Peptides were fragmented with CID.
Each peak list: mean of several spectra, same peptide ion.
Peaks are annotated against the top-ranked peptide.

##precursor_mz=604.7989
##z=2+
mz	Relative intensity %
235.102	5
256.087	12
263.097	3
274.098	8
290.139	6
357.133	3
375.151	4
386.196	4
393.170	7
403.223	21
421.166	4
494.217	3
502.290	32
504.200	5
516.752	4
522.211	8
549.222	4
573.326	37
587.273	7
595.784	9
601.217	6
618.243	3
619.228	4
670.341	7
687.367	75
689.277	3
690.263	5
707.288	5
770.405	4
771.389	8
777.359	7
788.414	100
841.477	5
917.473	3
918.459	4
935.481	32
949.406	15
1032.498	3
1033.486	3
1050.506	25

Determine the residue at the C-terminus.
That is arginine (R).

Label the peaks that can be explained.
290.139 [y2 +DR] | 403.223 [y3 +I] | 502.290 [y4 +V] | 573.326 [y5 +A] | 687.367 [y6 +N] | 788.414 [y7 +T] | 935.481 [y8 +F] | 1050.506 [y9 +D] | 274.098 [b3 +GTD] | 421.166 [b4 +F] | 522.211 [b5 +T] | 707.288 [b7 +NA] | 386.196 [y3-NH3] | 670.341 [y6-NH3] | 770.405 [y7-H2O] | 771.389 [y7-NH3] | 917.473 [y8-H2O] | 918.459 [y8-NH3] | 1032.498 [y9-H2O] | 1033.486 [y9-NH3] | 516.752 [y9-H2O++] | 256.087 [b3-H2O] | 504.200 [b5-H2O] | 618.243 [b6-H2O] | 619.228 [b6-NH3] | 689.277 [b7-H2O] | 690.263 [b7-NH3] | 393.170 [a4] | 494.217 [a5] | 595.784 [precursor-H2O++] | 235.102 [int. DF-CO] | 263.097 [int. DF]

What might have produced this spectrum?
GTDFTNAVIDR
Certainty: 99%

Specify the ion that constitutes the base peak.
m/z 788.414 = y7; the last 7 residues (TNAVIDR), charge 1+.

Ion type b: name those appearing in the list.
b3, b4, b5 and b7.

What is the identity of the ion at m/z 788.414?
The m/z 788.414 peak is y7, meaning the last 7 residues (TNAVIDR), charge 1+.

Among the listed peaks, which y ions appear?
y2, y3, y4, y5, y6, y7, y8 and y9.